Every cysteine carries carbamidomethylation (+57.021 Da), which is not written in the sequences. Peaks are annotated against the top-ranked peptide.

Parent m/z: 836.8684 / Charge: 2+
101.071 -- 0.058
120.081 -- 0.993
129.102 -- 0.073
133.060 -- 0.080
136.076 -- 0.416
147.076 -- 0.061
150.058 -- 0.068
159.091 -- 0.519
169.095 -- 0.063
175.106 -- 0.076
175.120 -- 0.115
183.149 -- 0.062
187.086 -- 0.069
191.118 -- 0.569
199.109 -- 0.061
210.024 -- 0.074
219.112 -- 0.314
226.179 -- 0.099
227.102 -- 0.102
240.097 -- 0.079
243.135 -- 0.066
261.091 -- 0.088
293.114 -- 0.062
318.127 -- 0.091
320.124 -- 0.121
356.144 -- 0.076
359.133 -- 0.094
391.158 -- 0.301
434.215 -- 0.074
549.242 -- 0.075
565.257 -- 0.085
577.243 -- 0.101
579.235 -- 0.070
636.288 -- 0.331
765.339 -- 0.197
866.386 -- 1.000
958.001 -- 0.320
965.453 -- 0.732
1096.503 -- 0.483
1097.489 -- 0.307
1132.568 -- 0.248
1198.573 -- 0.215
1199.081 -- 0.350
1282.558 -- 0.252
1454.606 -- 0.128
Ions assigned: 175.120 y1 | 434.215 y3 | 565.257 y4 | 636.288 y5 | 765.339 y6 | 866.386 y7 | 965.453 y8 | 1096.503 y9 | 1282.558 y10 | 1454.606 y12 | 219.112 b2 | 391.158 b4 | 577.243 b5 | 191.118 a2 | 549.242 a5 | 318.127 int(WM) | 320.124 int(FGD) | 359.133 int(GDW) | 101.071 immonium Q | 120.081 immonium F | 159.091 immonium W
Peptide matches:
#1 AFGDWMVTEAMMQR | almost certain
Modified residues: none; Elemental formula: C72H109N19O21S3; Precursor mass error: +0.9 ppm; Intensity explained: 68%; Bond coverage: 10 of 13; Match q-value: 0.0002

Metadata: The digest was prepared with trypsin. For these measurements the instrument was Q Exactive HF and fragmentation was done by HCD.